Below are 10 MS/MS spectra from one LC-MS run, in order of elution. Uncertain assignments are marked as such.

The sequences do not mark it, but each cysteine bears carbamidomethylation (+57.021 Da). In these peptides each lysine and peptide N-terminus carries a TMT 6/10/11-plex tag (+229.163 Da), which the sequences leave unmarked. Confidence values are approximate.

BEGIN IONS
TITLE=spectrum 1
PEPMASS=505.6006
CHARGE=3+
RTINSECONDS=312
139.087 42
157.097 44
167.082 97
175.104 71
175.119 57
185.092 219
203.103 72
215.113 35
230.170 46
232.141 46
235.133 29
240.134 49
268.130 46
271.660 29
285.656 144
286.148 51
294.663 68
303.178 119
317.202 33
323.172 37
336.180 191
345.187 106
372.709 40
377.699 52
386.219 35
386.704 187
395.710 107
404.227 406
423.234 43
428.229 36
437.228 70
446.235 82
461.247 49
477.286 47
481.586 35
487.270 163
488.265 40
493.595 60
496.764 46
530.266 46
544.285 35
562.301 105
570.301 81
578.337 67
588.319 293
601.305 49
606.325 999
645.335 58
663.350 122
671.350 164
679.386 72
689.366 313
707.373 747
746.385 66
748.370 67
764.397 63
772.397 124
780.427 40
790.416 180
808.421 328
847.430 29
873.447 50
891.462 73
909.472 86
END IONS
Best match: SSTTTTTTTTAGR (confident, 99%)
Ion assignments:
175.119 → y1+
185.092 → int(TT-H2O)
203.103 → int(TT)
215.113 → y2-NH3+
230.170 → whole tag
232.141 → y2+
286.148 → y3-NH3+
294.663 → y6-H2O++
303.178 → y3+
317.202 → b1+
345.187 → y7-H2O++
386.219 → b2-H2O+
395.710 → y8-H2O++
404.227 → b2+
446.235 → y9-H2O++
477.286 → a3+
487.270 → b3-H2O+
496.764 → y10-H2O++
578.337 → a4+
588.319 → b4-H2O+
606.325 → b4+
679.386 → a5+
689.366 → b5-H2O+
707.373 → b5+
780.427 → a6+
790.416 → b6-H2O+
808.421 → b6+
891.462 → b7-H2O+
909.472 → b7+

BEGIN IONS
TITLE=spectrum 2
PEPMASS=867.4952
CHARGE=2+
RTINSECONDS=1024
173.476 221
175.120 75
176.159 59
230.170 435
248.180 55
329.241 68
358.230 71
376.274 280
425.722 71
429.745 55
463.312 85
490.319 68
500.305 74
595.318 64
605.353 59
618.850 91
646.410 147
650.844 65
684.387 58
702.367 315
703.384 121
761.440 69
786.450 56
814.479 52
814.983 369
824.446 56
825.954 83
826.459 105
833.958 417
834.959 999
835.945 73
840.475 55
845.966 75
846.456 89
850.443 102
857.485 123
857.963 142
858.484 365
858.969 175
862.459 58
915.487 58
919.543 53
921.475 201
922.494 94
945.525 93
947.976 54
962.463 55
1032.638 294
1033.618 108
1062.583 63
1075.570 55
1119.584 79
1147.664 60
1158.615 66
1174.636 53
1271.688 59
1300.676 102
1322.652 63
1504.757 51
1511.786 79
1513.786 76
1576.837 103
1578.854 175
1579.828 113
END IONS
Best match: GAAASDGGVSGVISK (confident, 99%)
Ion assignments:
230.170 → whole tag
358.230 → b2+
376.274 → y1+
463.312 → y2+
500.305 → b4+
702.367 → b6+
858.484 → prec-H2O++
858.969 → prec-NH3++
915.487 → b9+
1032.638 → y9+
1147.664 → y10+
1158.615 → b12+
1271.688 → b13+

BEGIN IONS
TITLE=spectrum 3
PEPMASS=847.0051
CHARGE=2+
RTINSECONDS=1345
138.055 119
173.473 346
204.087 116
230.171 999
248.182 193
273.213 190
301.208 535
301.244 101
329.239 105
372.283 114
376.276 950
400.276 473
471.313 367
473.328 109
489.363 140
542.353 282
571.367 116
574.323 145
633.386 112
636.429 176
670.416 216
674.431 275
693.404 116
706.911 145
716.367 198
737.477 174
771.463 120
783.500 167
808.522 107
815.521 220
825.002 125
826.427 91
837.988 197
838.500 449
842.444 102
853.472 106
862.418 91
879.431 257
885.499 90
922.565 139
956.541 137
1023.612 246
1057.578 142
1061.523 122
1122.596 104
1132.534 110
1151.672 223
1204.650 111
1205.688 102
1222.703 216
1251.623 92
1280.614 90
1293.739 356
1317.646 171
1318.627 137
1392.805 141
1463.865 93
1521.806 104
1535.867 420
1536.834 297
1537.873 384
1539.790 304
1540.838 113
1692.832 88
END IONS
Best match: AVAAQTNATFLK (confident, 99%)
Ion assignments:
230.171 → whole tag
273.213 → a1+
301.208 → b1+
372.283 → a2+
376.276 → y1+
400.276 → b2+
471.313 → b3+
489.363 → y2+
542.353 → b4+
636.429 → y3+
670.416 → b5+
737.477 → y4+
771.463 → b6+
808.522 → y5+
837.988 → prec-H2O++
838.500 → prec-NH3++
885.499 → b7+
922.565 → y6+
956.541 → b8+
1023.612 → y7+
1057.578 → b9+
1151.672 → y8+
1204.650 → b10+
1205.688 → y9-NH3+
1222.703 → y9+
1293.739 → y10+
1392.805 → y11+

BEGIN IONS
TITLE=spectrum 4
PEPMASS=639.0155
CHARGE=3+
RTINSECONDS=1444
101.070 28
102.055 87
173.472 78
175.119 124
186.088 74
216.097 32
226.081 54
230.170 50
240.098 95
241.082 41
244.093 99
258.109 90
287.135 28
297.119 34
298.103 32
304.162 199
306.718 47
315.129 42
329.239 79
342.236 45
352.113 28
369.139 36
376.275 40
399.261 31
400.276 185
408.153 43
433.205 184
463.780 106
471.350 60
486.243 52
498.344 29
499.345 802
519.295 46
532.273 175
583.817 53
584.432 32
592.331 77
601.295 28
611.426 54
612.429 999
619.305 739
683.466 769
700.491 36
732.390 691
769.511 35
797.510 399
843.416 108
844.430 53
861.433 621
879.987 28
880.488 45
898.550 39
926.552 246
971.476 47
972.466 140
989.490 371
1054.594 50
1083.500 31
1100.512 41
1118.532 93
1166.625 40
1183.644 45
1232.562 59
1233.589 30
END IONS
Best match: VAVLANEQELSVEER (confident, 99%)
Ion assignments:
101.070 → Q immonium
102.055 → E immonium
175.119 → y1+
186.088 → int(AN)
216.097 → int(NE-CO)
226.081 → int(NE-H2O)
230.170 → whole tag
240.098 → int(EQ-H2O)
244.093 → int(NE)
258.109 → int(EQ)
287.135 → y2-NH3+
297.119 → int(ANE-H2O)
304.162 → y2+
315.129 → int(ANE)
329.239 → b1+
400.276 → b2+
433.205 → y3+
471.350 → a3+
486.243 → y8-H2O++
499.345 → b3+
532.273 → y4+
584.432 → a4+
601.295 → y5-H2O+
612.429 → b4+
619.305 → y5+
683.466 → b5+
732.390 → y6+
769.511 → a6+
797.510 → b6+
843.416 → y7-H2O+
861.433 → y7+
926.552 → b7+
971.476 → y8-H2O+
972.466 → y8-NH3+
989.490 → y8+
1118.532 → y9+
1166.625 → b9-NH3+
1183.644 → b9+

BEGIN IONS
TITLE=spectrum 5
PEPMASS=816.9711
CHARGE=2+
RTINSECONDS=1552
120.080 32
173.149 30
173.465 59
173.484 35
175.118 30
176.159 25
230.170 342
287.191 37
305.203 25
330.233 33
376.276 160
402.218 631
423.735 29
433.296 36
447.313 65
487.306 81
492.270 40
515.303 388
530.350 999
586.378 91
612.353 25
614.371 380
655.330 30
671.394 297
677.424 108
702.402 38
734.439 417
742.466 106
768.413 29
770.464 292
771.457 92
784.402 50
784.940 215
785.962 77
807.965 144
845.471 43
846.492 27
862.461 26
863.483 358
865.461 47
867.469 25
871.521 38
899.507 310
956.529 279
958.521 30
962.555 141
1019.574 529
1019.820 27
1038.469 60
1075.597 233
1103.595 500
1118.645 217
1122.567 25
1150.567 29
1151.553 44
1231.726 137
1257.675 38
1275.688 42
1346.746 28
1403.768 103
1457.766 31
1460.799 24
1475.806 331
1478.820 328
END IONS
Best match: GDIVGVEGFPGK (confident, 99%)
Ion assignments:
120.080 → F immonium
230.170 → whole tag
287.191 → b1+
376.276 → y1+
402.218 → b2+
423.735 → y6-NH3++
433.296 → y2+
487.306 → a3+
515.303 → b3+
530.350 → y3+
586.378 → a4+
614.371 → b4+
671.394 → b5+
677.424 → y4+
734.439 → y5+
742.466 → a6+
770.464 → b6+
807.965 → prec-H2O++
845.471 → y6-H2O+
863.483 → y6+
899.507 → b7+
956.529 → b8+
962.555 → y7+
1019.574 → y8+
1075.597 → a9+
1103.595 → b9+
1118.645 → y9+
1231.726 → y10+
1257.675 → b11+
1346.746 → y11+

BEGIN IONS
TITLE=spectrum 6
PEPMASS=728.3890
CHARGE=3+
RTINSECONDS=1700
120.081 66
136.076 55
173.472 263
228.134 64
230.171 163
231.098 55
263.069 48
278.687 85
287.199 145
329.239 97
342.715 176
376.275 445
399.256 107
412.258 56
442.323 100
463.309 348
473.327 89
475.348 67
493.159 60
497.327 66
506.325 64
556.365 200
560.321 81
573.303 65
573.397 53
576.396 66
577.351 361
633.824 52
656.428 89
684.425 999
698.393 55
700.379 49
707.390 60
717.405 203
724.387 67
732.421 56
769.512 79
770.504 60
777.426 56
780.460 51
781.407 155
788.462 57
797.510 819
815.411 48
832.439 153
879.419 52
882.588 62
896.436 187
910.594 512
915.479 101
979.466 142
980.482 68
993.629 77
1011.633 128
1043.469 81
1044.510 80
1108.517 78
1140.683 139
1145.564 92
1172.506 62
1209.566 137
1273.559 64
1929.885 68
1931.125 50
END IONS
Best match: VLNQLLTEM[Oxidation]DGM[Oxidation]NSK (confident, 99%)
Ion assignments:
228.134 → int(LN)
230.171 → whole tag
231.098 → int(TE)
263.069 → int(M[Oxidation]D)
329.239 → b1+
376.275 → y1+
442.323 → b2+
463.309 → y2+
493.159 → int(TEM[Oxidation]D)
556.365 → b3+
560.321 → y3-NH3+
577.351 → y3+
656.428 → a4+
684.425 → b4+
717.405 → y5-CH4SO+
724.387 → y4+
769.512 → a5+
781.407 → y5+
797.510 → b5+
832.439 → y6-CH4SO+
896.436 → y6+
910.594 → b6+
979.466 → y7-CH4SO+
993.629 → b7-H2O+
1011.633 → b7+
1043.469 → y7+
1108.517 → y8-CH4SO+
1140.683 → b8+
1172.506 → y8+
1209.566 → y9-CH4SO+
1273.559 → y9+

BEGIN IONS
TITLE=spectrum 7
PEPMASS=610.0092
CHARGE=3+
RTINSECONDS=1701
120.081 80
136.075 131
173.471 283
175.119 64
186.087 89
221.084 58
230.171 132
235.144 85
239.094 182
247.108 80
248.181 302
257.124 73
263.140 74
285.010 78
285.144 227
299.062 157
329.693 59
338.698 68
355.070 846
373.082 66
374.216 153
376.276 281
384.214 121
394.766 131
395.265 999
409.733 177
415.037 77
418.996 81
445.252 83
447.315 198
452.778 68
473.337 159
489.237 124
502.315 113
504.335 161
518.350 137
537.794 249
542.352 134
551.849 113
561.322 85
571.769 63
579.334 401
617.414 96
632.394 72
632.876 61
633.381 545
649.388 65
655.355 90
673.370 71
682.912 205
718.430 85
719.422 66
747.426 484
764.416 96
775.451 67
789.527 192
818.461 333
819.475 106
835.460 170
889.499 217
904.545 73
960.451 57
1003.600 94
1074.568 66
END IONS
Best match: AAAGNGGPAEREAAK (tentative, 60%); another sequence or form (tentative, 40%)
Ion assignments:
230.171 → whole tag
376.276 → y1+
447.315 → y2+
518.350 → y3+
579.334 → y9++
764.416 → y14++

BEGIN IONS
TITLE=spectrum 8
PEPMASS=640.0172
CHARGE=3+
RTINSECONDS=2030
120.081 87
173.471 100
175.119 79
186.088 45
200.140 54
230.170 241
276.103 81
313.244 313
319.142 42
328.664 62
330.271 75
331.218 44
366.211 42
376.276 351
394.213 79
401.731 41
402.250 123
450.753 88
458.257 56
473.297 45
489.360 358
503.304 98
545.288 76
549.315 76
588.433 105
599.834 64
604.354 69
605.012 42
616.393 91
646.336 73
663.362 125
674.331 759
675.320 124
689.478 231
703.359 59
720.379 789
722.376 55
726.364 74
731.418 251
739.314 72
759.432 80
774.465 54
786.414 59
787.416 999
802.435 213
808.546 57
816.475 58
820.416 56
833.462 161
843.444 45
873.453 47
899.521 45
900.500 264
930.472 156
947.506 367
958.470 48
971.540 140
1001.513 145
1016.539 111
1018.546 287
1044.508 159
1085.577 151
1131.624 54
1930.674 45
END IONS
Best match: NNSELLANLGNFINR (confident, 99%)
Ion assignments:
120.081 → F immonium
175.119 → y1+
186.088 → int(AN)
230.170 → whole tag
319.142 → int(GNF)
402.250 → y3+
458.257 → b2+
545.288 → b3+
549.315 → y4+
646.336 → y5-NH3+
663.362 → y5+
674.331 → b4+
703.359 → y6-NH3+
720.379 → y6+
722.376 → y13-NH3++
787.416 → b5+
833.462 → y7+
900.500 → b6+
930.472 → y8-NH3+
947.506 → y8+
971.540 → b7+
1001.513 → y9-NH3+
1018.546 → y9+
1085.577 → b8+
1131.624 → y10+

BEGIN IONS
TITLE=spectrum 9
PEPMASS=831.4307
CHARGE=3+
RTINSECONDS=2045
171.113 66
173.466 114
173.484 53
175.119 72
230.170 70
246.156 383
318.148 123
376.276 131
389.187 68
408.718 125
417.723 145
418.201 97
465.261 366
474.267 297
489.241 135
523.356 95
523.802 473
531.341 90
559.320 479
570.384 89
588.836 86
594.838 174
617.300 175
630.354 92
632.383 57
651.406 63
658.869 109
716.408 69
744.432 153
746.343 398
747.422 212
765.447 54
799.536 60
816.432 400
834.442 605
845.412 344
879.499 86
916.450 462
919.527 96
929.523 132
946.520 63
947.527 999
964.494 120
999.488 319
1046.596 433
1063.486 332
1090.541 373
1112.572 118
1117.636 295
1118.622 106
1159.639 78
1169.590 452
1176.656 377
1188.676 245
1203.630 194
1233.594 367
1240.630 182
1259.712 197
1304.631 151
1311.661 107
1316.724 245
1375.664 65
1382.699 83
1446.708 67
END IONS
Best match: STLTDSLVAAAGIM[Oxidation]AVEQAGDAR (confident, 99%)
Ion assignments:
171.113 → int(VA)
175.119 → y1+
230.170 → whole tag
246.156 → y2+
318.148 → int(GIM[Oxidation])
389.187 → int(AGIM[Oxidation])
418.201 → y4+
489.241 → y5+
531.341 → b3+
617.300 → y6+
632.383 → b4+
746.343 → y7+
747.422 → b5+
816.432 → b6-H2O+
834.442 → b6+
845.412 → y8+
916.450 → y9+
919.527 → a7+
929.523 → b7-H2O+
947.527 → b7+
999.488 → y10-CH4SO+
1046.596 → b8+
1063.486 → y10+
1112.572 → y11-CH4SO+
1117.636 → b9+
1169.590 → y12-CH4SO+
1188.676 → b10+
1233.594 → y12+
1240.630 → y13-CH4SO+
1259.712 → b11+
1304.631 → y13+
1311.661 → y14-CH4SO+
1316.724 → b12+
1375.664 → y14+
1382.699 → y15-CH4SO+
1446.708 → y15+

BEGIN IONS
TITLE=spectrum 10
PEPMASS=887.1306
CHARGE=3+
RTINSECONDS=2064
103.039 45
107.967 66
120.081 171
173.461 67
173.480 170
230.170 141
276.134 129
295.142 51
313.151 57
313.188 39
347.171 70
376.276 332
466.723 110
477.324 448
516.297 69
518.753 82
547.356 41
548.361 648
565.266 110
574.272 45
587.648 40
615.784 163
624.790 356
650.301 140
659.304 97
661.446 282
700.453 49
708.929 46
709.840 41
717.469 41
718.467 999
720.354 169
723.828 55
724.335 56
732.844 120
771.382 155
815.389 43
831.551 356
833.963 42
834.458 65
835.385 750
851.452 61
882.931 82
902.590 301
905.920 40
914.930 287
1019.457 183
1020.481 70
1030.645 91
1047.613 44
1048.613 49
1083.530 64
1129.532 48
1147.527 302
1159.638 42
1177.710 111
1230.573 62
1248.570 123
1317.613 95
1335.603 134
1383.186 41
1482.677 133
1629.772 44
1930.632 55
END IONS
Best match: AGGTGM[Oxidation]DPSQTSFFQALGIATK (confident, 99%)
Ion assignments:
120.081 → F immonium
230.170 → whole tag
276.134 → int(FQ)
295.142 → int(FF)
313.151 → int(PSQ)
313.188 → int(QAL)
347.171 → int(FQA)
376.276 → y1+
477.324 → y2+
516.297 → b4+
548.361 → y3+
661.446 → y4+
700.453 → y5-H2O+
718.467 → y5+
720.354 → b6+
771.382 → b7-CH4SO+
831.551 → y6+
835.385 → b7+
902.590 → y7+
1019.457 → b9+
1030.645 → y8+
1083.530 → b10-CH4SO+
1147.527 → b10+
1177.710 → y9+
1230.573 → b11-H2O+
1248.570 → b11+
1335.603 → b12+
1482.677 → b13+

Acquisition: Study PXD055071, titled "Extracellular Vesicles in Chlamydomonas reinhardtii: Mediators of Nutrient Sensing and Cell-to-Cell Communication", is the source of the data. organism=Chlamydomonas reinhardtii. Sample conditions: material: extracellular vesicles from culture medium. Proteins were proteolysed with trypsin. Setup: Orbitrap Fusion, HCD.